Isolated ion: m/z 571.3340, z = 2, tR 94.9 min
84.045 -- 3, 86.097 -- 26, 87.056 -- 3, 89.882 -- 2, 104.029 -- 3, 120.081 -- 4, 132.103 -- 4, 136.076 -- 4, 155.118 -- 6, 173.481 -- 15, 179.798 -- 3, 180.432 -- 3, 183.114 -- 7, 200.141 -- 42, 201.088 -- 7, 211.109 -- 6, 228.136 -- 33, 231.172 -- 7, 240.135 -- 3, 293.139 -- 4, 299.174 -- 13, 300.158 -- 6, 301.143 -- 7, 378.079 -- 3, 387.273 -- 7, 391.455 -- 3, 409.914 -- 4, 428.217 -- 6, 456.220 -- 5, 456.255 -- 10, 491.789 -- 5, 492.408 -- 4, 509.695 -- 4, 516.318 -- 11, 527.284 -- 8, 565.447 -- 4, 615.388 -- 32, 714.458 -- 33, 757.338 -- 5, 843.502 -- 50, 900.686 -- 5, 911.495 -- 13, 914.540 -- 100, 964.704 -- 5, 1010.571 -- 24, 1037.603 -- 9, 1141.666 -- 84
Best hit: NLAEVVERVL - firm, 99%
PTMs: none
Molecular formula: C50H88N14O16
Mass error: +2.8 ppm
Explained intensity: 82%
Source protein: F-box only protein 22 (FBXO22, Q8NEZ5)
Protein positions: 25-34
Measured neutral mass: 1140.653 Da
Residues whose order the peaks leave open: N1-L2
Fragment assignments:
- imm(E-H2O), 84.045
- imm(L/I), 86.097
- a1, 87.056
- y1, 132.103
- a2, 200.141
- AE internal, 201.088
- b2-NH3, 211.109
- b2, 228.136
- y2, 231.172
- b3, 299.174
- AEV internal, 300.158
- y3, 387.273
- b4, 428.217
- b8^2, 456.255
- y4, 516.318
- b5, 527.284
- y5, 615.388
- y6, 714.458
- y7, 843.502
- b8, 911.495
- y8, 914.540
- b9, 1010.571
- precursor, 1141.666

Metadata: The sample under study is from Homo sapiens. The sample: run type: fraction series; strain: SK-N-MC expressing HLA-A*02:01; material: cells; health: Ewing sarcoma; treatment: untreated; extract: HLA class I peptides (bb7.2 immunoprecipitation); fraction: 6. Protease digestion: not performed. Acquired on Orbitrap Fusion.